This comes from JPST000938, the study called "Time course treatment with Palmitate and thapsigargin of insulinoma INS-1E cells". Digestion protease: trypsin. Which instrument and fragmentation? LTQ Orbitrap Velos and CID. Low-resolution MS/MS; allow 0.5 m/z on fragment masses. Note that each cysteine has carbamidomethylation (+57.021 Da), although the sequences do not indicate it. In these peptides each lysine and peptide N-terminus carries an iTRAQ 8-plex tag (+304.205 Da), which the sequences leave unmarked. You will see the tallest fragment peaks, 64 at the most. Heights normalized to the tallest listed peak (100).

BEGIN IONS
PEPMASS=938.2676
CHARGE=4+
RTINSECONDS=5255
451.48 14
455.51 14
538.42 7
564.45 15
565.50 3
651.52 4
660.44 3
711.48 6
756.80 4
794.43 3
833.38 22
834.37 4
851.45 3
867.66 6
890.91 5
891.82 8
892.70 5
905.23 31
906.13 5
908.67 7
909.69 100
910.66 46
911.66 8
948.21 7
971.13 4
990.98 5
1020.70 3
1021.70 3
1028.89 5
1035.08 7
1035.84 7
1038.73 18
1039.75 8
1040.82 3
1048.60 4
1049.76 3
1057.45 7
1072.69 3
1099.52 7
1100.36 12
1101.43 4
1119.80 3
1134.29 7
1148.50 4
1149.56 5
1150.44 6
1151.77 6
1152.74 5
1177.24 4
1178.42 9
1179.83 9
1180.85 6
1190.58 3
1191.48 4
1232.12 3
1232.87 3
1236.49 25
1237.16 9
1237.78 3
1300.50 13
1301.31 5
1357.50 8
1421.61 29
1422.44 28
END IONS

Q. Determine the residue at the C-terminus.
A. K = lysine.

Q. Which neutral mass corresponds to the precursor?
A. 3749.041 Da, calculated as (m/z − 1.00728) × 4.

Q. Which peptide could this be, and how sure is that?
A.
- LLEFQLALKDCEECIQLEPTFIK (99%)

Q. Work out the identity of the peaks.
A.
909.69 → y5+
910.66 → y5+ 13C
1421.61 → b18++
1236.49 → b15++
833.38 → b9++
1038.73 → y6+
564.45 → y2+
455.51 → y5++
451.48 → y1+
1300.50 → b16++
1179.83 → b14++
1039.75 → y6+ 13C
1151.77 → y7+
711.48 → y3+
1152.74 → y7+ 13C
1048.60 → b6+
1021.70 → y6-NH3+
565.50 → y2+ 13C
660.44 → b3+
1049.76 → b6+ 13C
1119.80 → b7+

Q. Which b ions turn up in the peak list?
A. b3, b6, b7, b9, b14, b15, b16 and b18.